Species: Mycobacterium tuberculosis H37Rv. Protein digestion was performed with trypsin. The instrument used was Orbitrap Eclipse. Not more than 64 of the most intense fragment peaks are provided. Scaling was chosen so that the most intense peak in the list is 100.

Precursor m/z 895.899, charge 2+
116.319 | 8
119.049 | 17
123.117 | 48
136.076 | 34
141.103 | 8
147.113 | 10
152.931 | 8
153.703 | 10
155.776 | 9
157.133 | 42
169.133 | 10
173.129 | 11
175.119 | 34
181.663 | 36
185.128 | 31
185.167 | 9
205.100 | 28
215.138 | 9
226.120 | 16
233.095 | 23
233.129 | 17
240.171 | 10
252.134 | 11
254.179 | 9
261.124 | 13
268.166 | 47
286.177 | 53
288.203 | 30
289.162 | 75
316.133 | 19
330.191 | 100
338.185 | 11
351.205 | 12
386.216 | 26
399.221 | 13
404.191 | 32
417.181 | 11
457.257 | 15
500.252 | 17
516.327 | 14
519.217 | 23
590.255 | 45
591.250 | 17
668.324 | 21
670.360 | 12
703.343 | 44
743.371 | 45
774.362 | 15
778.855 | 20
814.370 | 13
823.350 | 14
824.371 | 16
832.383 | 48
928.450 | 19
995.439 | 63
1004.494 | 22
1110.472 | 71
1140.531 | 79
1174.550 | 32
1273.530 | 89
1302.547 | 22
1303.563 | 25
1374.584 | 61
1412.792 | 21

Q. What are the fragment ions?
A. 175.119: y1, 289.162: y2, 404.191: y3, 519.217: y4, 590.255: y5, 703.343: y6, 832.383: y7, 995.439: y8, 1110.472: y9, 1273.530: y10, 1374.584: y11, 185.128: b2, 286.177: b3, 814.370: y7-H2O, 268.166: b3-H2O, 500.252: b5-H2O, 157.133: a2, 205.100: internal TM-CO, 215.138: internal LT, 233.095: internal TM, 136.076: imm. Y

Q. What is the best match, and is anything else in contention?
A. ALTMTYDYELADDNR
Probability correct: 0.99